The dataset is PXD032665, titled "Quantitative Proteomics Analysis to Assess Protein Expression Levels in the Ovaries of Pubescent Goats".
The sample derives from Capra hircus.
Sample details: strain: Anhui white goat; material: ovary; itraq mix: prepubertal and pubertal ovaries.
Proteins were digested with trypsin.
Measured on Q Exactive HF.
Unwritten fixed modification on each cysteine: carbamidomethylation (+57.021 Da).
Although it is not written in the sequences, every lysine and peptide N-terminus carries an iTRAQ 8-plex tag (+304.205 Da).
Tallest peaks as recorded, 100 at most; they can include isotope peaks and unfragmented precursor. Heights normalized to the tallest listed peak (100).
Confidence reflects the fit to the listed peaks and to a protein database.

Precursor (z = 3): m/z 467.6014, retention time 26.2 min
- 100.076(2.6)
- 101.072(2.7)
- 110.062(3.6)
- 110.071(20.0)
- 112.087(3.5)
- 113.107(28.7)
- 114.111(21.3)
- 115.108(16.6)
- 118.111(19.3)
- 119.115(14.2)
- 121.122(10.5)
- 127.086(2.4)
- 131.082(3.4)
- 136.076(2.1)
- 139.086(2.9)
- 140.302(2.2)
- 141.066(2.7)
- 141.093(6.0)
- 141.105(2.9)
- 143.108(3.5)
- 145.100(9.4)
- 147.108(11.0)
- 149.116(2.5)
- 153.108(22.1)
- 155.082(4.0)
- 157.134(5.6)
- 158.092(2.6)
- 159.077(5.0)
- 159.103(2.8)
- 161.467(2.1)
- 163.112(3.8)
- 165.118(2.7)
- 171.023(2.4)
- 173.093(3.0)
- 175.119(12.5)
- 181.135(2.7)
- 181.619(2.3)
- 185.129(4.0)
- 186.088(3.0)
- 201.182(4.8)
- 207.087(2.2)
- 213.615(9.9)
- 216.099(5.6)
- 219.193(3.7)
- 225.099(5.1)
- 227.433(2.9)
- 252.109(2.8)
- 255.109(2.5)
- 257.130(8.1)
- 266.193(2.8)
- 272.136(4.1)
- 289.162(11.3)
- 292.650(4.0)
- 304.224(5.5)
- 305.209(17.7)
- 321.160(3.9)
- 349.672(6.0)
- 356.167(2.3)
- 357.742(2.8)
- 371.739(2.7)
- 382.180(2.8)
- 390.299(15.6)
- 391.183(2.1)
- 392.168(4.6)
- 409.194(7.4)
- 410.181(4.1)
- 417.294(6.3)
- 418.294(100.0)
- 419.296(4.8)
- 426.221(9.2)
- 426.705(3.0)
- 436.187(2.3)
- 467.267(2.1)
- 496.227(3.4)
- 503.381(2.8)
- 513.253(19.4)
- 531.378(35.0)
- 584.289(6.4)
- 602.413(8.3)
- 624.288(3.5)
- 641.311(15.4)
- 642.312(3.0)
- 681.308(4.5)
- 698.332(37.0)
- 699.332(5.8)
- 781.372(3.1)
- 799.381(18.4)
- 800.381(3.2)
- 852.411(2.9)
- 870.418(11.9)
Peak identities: 110.071: H immonium, 112.087: R-NH3 immonium, 113.107: tag reporter, 114.111: tag reporter, 115.108: tag reporter, 118.111: tag reporter, 119.115: tag reporter, 121.122: tag reporter, 131.082: internal-TG-CO, 141.066: internal-TG-H2O, 155.082: internal-AT-H2O, 157.134: internal-LA-CO, 158.092: y1-NH3, 159.077: internal-TG, 173.093: internal-AT, 175.119: y1, 185.129: internal-LA, 186.088: internal-GGA, 207.087: internal-SH-H2O, 213.615: y3^2+, 216.099: internal-TGG, 225.099: internal-SH, 252.109: internal-HN, 257.130: y4^2+, 272.136: y2-NH3, 289.162: y2, 292.650: y5^2+, 321.160: y6^2+, 349.672: y7^2+, 390.299: a1, 409.194: y3-NH3, 410.181: internal-ASHN, 418.294: b1, 419.296: b1 13C, 426.221: y3, 426.705: y9-H2O^2+, 496.227: y4-NH3, 503.381: a2, 513.253: y4, 531.378: b2, 584.289: y5, 602.413: b3, 624.288: y6-NH3, 641.311: y6, 642.312: y6 13C, 681.308: y7-NH3, 698.332: y7, 699.332: y7 13C, 781.372: y8-H2O, 799.381: y8, 800.381: y8 13C, 852.411: y9-H2O, 870.418: y9
Sequences that fit: {"ILATGGASHNR": "confident, 99%"}
Formula: C52[13C]7H101N20[15N]O18
Theoretical neutral mass: 1399.7839 Da
Matched intensity: 78%
Cleavages seen: 10 of 10
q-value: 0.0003
Neutral mass: 1399.782 Da